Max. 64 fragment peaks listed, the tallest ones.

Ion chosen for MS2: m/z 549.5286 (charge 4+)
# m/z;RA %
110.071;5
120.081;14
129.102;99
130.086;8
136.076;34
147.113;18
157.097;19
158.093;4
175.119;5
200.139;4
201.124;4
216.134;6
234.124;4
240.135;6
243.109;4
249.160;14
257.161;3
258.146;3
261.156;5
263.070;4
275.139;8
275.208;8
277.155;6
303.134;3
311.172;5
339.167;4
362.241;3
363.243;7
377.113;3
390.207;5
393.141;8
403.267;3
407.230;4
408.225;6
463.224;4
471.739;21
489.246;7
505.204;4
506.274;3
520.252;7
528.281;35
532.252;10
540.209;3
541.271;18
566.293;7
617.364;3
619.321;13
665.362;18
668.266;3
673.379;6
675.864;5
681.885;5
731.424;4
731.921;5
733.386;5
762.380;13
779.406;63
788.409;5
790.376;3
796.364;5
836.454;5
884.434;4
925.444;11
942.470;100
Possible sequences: unknown

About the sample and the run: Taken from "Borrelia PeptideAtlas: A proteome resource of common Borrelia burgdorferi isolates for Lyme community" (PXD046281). Sample: Borreliella burgdorferi. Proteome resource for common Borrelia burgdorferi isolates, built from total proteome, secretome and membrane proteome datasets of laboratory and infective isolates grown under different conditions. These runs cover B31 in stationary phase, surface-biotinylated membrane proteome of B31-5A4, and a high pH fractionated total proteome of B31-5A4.